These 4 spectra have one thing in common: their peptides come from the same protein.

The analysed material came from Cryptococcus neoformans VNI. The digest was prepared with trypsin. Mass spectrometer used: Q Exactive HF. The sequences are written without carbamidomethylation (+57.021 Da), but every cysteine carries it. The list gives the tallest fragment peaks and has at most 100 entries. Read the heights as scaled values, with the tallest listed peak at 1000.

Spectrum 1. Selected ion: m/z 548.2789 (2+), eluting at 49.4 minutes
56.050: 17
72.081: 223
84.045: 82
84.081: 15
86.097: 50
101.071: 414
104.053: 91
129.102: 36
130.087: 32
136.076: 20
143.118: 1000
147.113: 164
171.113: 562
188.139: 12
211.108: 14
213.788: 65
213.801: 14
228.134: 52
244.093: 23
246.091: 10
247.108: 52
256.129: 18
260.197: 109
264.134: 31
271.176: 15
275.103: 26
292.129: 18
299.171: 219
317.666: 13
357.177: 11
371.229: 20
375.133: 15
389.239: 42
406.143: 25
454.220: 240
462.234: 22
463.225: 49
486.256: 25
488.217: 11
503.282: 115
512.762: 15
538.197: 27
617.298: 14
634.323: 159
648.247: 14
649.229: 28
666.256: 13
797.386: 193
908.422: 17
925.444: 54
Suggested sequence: AVQYMNEIK
P(correct): 0.99
Peak assignments:
147.113	y1 +K
260.197	y2 +I
389.239	y3 +E
503.282	y4 +N
634.323	y5 +M
317.666	y5 2+
797.386	y6 +Y
925.444	y7 +Q
463.225	y7 2+
512.762	y8 2+ +V
171.113	b2 +AV
299.171	b3 +Q
462.234	b4 +Y
129.102	y1-H2O
130.087	y1-NH3
371.229	y3-H2O
486.256	y4-NH3
617.298	y5-NH3
908.422	y7-NH3
454.220	y7-H2O 2+
143.118	a2
271.176	a3
228.134	internal VQ
244.093	internal NE
246.091	internal MN
264.134	internal QY-CO
292.129	internal QY
357.177	internal NEI
375.133	internal MNE
488.217	internal MNEI
538.197	internal YMNE
72.081	immonium V
84.045	immonium E-H2O
84.081	immonium K-NH3
86.097	immonium L/I
101.071	immonium Q
104.053	immonium M
136.076	immonium Y

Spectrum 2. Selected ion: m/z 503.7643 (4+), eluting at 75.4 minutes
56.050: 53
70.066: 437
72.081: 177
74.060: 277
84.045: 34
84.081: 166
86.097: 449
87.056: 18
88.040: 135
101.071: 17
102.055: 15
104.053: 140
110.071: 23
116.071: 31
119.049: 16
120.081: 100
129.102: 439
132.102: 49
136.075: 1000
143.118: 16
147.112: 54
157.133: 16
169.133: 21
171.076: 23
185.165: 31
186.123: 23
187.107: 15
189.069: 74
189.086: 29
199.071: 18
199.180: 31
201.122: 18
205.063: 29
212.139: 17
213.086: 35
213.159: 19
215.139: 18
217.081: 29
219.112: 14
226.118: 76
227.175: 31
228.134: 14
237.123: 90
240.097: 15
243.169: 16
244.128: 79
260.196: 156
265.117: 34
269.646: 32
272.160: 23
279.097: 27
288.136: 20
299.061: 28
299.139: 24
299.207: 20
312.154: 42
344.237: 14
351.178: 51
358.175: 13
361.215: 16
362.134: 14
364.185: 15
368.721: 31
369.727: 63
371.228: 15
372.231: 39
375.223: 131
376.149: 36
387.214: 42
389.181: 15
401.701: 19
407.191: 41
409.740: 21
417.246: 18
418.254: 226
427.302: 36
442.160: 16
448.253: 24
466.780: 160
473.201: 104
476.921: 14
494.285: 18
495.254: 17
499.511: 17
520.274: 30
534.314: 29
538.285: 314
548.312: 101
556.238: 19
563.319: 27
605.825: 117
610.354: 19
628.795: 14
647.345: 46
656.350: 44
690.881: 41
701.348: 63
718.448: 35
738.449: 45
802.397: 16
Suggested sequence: KGLKPDVPPYDTYYDKL
P(correct): 0.99
Peak assignments:
132.102	y1 +L
260.196	y2 +K
375.223	y3 +D
538.285	y4 +Y
269.646	y4 2+
701.348	y5 +Y
351.178	y5 2+
802.397	y6 +T
401.701	y6 2+
186.123	b2 +KG
299.207	b3 +L
427.302	b4 +K
738.449	b7 +PDV
369.727	b7 2+
418.254	b8 2+ +P
466.780	b9 2+ +P
548.312	b10 2+ +Y
605.825	b11 2+ +D
656.350	b12 2+ +T
243.169	y2-NH3
520.274	y4-H2O
628.795	y10-H2O 2+
361.215	b7-NH3 2+
409.740	b8-NH3 2+
647.345	b12-H2O 2+
499.511	precursor-NH3 4+
189.086	internal DT-CO
199.071	internal DT-H2O
213.086	internal PD
217.081	internal DT
237.123	internal TY-CO
244.128	internal DK
265.117	internal TY
279.097	internal YD
312.154	internal PDV
358.175	internal PPY
376.149	internal PYD
407.191	internal YDK
442.160	internal YYD
473.201	internal PPYD
70.066	immonium P
72.081	immonium V
74.060	immonium T
84.081	immonium K-NH3
86.097	immonium L/I
88.040	immonium D
136.075	immonium Y

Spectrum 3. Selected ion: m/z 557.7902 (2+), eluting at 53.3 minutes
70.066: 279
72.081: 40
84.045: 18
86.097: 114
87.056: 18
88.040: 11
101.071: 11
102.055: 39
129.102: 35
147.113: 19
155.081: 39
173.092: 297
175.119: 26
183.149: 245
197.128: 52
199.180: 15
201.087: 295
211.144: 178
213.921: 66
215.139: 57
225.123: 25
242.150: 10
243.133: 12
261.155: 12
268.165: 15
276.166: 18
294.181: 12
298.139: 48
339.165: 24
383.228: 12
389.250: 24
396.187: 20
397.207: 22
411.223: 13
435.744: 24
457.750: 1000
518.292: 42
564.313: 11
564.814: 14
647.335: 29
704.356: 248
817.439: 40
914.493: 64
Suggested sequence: AEPLGEELTR
P(correct): 0.99
Peak assignments:
175.119	y1 +R
276.166	y2 +T
389.250	y3 +L
518.292	y4 +E
647.335	y5 +E
704.356	y6 +G
817.439	y7 +L
914.493	y8 +P
457.750	y8 2+
201.087	b2 +AE
298.139	b3 +P
411.223	b4 +L
173.092	a2
383.228	a4
183.149	internal PL-CO
197.128	internal LT-H2O
211.144	internal PL
215.139	internal LT
225.123	internal EL-H2O
243.133	internal EL
268.165	internal PLG
397.207	internal EPLG
70.066	immonium P
84.045	immonium E-H2O
86.097	immonium L/I
102.055	immonium E

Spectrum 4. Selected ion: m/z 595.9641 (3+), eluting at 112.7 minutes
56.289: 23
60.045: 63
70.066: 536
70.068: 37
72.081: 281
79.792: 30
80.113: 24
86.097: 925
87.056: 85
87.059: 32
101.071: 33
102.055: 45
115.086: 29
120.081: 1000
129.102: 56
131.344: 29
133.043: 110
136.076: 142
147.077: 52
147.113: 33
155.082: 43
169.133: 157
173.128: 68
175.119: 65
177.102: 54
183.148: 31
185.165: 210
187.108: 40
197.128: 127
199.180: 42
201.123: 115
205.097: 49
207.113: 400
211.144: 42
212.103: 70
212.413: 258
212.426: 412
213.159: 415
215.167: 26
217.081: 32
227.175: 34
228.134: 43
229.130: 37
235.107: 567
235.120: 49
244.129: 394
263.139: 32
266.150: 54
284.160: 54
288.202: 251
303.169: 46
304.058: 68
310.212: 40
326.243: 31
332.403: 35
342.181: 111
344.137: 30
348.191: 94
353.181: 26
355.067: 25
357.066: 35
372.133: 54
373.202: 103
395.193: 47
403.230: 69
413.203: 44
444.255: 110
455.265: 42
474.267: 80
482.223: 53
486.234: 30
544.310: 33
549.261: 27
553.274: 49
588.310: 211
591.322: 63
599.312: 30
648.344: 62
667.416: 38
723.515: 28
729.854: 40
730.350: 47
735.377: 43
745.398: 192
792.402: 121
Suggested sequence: AYLPVSESFGFNADLR
P(correct): 0.99
Peak assignments:
175.119	y1 +R
288.202	y2 +L
403.230	y3 +D
474.267	y4 +A
588.310	y5 +N
735.377	y6 +F
792.402	y7 +G
235.107	b2 +AY
348.191	b3 +L
544.310	b5 +PV
207.113	a2
169.133	internal PV-CO
177.102	internal FG-CO
183.148	internal LP-CO
187.108	internal VS
197.128	internal PV
205.097	internal FG
211.144	internal LP
217.081	internal SE
266.150	internal PVS-H2O
284.160	internal PVS
310.212	internal LPV
413.203	internal PVSE
60.045	immonium S
70.066	immonium P
72.081	immonium V
86.097	immonium L/I
87.056	immonium N
102.055	immonium E
120.081	immonium F
136.076	immonium Y
Probably mixed in: LVLPPFPNCPGFATPR, 3+, precursor 594.98. Ions: b2 213.159, b3 326.243, y4 444.255, y5 591.322, y6 648.344, b6 667.416, y7 745.398

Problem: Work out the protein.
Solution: Elongation factor 2 (CNAG_06840, J9VJJ6).

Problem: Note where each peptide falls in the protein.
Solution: AEPLGEELTR (586-595), AVQYMNEIK (648-656), AYLPVSESFGFNADLR (766-781), KGLKPDVPPYDTYYDKL (822-838).

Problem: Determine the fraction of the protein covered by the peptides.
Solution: Covered residues: 52/838 (6%).